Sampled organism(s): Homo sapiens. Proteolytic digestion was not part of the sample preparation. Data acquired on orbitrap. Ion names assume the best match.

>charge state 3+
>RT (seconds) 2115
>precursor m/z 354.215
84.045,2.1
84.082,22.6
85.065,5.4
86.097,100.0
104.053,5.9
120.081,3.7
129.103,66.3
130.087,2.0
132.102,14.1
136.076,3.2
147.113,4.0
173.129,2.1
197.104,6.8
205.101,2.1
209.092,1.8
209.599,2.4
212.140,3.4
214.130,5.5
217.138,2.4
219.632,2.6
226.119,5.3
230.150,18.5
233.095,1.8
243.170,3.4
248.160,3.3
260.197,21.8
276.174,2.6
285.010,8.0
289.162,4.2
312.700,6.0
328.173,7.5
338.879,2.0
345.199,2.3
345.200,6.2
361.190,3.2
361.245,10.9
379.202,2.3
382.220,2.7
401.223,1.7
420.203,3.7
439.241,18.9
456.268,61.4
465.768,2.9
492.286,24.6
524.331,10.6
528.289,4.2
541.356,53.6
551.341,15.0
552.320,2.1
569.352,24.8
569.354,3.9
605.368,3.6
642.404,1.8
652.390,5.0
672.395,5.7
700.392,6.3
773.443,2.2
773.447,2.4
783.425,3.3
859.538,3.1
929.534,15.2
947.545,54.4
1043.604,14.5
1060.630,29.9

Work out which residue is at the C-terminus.
Leucine or isoleucine [L/I].

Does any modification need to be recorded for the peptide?
The answer is no.

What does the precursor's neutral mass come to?
Take the m/z, subtract 1.00728, multiply what remains by 3, and you get 1059.623 Da.

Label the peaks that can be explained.
  86.10 immonium L/I
  456.27 b4
  541.36 a5
  1060.63 prec
  569.35 b5
  492.29 y4
  84.08 immonium K-NH3
  260.20 y2
  439.24 b4-NH3
  230.15 TK internal
  929.53 b8
  551.34 b5-H2O
  132.10 y1
  361.25 y3
  328.17 b3
  197.10 b2-NH3
  700.39 b6
  104.05 immonium M
  672.40 a6
  214.13 b2
  605.37 y5
  212.14 TK-H2O internal
  243.17 y2-NH3
  783.43 b7-H2O
  361.19 MTK internal
  219.63 b4-H2O²⁺
  276.17 b5-H2O²⁺
  552.32 b5-NH3
  205.10 MT-CO internal
  233.10 MT internal
  401.22 b7²⁺

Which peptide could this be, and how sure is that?
GRNKIMTKL
Posterior probability: 99%

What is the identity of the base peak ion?
Peak m/z 86.097 -> immonium L/I: the immonium ion of leucine or isoleucine.

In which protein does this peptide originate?
Mast cell carboxypeptidase A (CPA3, P15088), residues 198 to 206.

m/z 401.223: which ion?
For m/z 401.223, the assignment is b7²⁺: the first 7 residues (GRNKIMT), charge 2+.